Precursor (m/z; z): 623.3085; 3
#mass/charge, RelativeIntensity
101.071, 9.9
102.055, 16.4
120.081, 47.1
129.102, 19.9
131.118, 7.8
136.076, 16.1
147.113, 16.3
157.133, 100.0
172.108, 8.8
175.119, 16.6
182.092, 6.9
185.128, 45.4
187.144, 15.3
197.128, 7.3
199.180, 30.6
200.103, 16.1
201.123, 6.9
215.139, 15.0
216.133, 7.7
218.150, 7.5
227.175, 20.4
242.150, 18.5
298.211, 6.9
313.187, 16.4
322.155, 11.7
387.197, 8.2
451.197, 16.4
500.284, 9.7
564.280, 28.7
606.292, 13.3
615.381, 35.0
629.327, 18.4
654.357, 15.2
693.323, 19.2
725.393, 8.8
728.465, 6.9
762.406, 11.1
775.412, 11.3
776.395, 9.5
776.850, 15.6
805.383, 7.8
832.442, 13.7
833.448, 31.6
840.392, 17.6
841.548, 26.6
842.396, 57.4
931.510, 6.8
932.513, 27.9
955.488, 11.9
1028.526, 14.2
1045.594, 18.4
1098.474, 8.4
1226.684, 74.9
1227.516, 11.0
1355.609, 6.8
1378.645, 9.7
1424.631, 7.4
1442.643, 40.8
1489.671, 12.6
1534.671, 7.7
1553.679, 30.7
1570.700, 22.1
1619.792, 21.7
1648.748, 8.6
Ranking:
  AILQSKEEEFELEM(ox)R, 99%
Mass error: +0.2 ppm
Share of listed intensity explained: 58%
Bond coverage: 12 of 14
Observed mass: 1866.904 Da
Order not fixed by the main ion series: A1-I2
Peak annotations: 175.119 y1 +R; 322.155 y2 +M(ox); 451.197 y3 +E; 564.280 y4 +L; 693.323 y5 +E; 840.392 y6 +F; 1098.474 y8 +EE; 1227.516 y9 +E; 1355.609 y10 +K; 1442.643 y11 +S; 1570.700 y12 +Q; 842.396 y13++ +L; 185.128 b2 +AI; 298.211 b3 +L; 1028.526 b9; 387.197 y3-CH4SO; 500.284 y4-CH4SO; 629.327 y5-CH4SO; 776.395 y6-CH4SO; 1378.645 y11-CH4SO; 1424.631 y11-H2O; 1553.679 y12-NH3; 776.850 y12-H2O++; 1619.792 y13-CH4SO; 157.133 a2; 199.180 int(IL-CO); 216.133 int(SK); 227.175 int(IL); 242.150 int(LQ); 101.071 imm(Q); 102.055 imm(E); 120.081 imm(F)

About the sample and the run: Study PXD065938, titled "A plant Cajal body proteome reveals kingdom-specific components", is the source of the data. Biological source: Nicotiana benthamiana. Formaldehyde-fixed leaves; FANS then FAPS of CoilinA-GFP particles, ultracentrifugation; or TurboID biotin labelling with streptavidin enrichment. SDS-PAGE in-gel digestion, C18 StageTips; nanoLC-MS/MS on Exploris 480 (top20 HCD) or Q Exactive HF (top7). The digesting enzyme was trypsin. Fragment m/z values are singly charged equivalents where a charge could be assigned, and as recorded otherwise.